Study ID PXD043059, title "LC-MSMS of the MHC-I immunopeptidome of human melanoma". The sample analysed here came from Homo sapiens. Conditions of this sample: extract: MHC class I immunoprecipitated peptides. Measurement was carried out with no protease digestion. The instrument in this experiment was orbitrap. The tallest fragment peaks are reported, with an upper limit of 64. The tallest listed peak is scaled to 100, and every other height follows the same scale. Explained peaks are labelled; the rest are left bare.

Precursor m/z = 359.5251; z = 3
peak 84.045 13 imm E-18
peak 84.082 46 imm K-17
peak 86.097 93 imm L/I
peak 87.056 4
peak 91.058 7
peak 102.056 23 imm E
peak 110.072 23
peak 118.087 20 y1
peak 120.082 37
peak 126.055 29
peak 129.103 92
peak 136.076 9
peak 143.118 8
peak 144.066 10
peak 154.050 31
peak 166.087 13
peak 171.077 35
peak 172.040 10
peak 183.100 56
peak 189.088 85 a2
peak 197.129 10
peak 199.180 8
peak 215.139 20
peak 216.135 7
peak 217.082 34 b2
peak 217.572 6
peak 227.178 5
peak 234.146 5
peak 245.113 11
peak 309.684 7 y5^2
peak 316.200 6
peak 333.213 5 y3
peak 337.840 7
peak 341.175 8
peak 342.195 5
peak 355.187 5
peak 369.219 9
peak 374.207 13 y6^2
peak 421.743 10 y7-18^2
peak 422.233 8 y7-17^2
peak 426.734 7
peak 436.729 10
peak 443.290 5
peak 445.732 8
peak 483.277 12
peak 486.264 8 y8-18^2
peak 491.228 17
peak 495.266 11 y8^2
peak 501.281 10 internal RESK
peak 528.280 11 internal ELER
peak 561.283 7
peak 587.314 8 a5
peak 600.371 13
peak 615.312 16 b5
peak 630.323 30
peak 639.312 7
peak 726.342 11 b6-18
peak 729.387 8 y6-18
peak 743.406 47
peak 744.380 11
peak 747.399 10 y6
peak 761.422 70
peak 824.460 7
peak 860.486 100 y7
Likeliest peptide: SELERESKV
ID confidence: 99%
Alternatives: -
Mods: none | Elemental formula: C44H77N13O18 | Backbone bonds with an ion: 7 of 8 | Taxon: Homo sapiens | Observed mass: 1075.553 Da | Stretches of unproven order: S7-K8